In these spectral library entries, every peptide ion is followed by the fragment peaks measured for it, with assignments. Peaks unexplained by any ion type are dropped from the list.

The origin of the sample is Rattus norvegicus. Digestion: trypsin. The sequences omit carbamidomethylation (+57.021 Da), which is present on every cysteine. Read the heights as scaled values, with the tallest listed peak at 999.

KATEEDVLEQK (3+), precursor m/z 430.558
101.071	275	imm Q
102.055	493	imm E
129.102	999	y1-18
130.086	278	y1-17
147.113	417	y1
200.139	227	b2
203.103	121	internal TE-28
213.087	78	internal TE-18
215.139	171	internal LE-28
231.097	181	internal TE
240.098	140	internal EQ-18
243.134	177	internal LE
257.161	456	y2-18
258.108	100	internal EQ
258.145	716	y2-17
275.171	355	y2
301.187	119	b3
360.140	80	internal TEE
386.203	633	y3-18
404.214	222	y3
412.219	119	b4-18
475.167	115	internal TEED
517.298	606	y4
541.262	92	b5-18
559.272	130	b5
616.367	73	y5
656.289	144	b6-18
674.299	551	b6
Confidence: 99%

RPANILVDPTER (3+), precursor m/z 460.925
112.087	50	imm R-17
157.109	37	y1-18
158.093	31	y1-17
175.119	275	y1
199.108	30	internal PT
215.103	31	internal VD
231.098	34	internal TE
251.635	81	y4^2
304.161	38	y2
325.198	45	b3
388.182	29	y3-17
405.209	71	y3
411.246	67	a4
439.241	532	b4
484.252	81	y4-18
485.234	85	y4-17
502.262	999	y4
524.331	520	a5
552.326	506	b5
617.289	101	y5
637.415	141	a6
665.409	204	b6
716.357	157	y6
Confidence: 99%